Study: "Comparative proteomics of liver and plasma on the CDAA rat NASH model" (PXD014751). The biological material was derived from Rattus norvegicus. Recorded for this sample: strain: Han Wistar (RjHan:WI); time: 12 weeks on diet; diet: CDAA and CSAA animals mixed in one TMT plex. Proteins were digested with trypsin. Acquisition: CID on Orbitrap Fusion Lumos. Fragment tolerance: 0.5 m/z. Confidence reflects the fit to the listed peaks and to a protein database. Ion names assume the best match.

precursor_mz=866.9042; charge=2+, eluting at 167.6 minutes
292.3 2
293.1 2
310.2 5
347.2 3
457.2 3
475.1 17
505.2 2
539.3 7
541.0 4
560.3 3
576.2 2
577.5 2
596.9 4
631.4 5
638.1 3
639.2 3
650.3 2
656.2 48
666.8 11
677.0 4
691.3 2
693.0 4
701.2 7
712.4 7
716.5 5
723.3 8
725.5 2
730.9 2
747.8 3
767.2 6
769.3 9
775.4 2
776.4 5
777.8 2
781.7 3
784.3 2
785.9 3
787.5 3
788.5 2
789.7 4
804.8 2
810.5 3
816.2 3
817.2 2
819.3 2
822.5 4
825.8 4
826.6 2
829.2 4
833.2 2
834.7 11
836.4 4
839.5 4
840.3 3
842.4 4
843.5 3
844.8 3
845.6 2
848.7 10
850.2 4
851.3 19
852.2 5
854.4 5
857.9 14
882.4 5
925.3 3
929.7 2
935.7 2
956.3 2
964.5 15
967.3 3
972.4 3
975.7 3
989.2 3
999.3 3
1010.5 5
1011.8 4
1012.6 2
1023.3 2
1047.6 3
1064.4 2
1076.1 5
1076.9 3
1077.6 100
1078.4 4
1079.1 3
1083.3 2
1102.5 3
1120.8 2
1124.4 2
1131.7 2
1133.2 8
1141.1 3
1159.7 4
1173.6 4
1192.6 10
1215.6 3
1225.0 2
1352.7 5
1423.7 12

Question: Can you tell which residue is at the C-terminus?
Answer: Tyrosine, symbol Y.

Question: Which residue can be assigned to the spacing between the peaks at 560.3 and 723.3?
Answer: A difference of 163.0 is observed; it matches tyrosine (Y), residue mass 163.1.

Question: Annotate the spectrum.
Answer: 310.2 y2+ | 656.2 y5+ | 769.3 y6+ | 882.4 y7+ | 1010.5 y8+ | 560.3 b3+ | 723.3 b4+ | 851.3 b5+ | 964.5 b6+ | 1077.6 b7+ | 1192.6 b8+ | 1352.7 b9+ | 1423.7 b10+ | 293.1 y2-NH3+ | 639.2 y5-NH3+ | 857.9 prec-H2O++ | 852.2 b5+ isotope

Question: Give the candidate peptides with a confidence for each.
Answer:
#1 [TMT6plex]-SNEYQLIDC[Carbamidomethyl]AQY, probability 99%

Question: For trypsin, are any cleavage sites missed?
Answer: None present.

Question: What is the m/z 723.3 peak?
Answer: m/z 723.3 is due to b4+, that is, the first 4 residues (SNEY), charge 1+.

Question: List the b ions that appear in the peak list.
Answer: b3, b4, b5, b6, b7, b8, b9 and b10.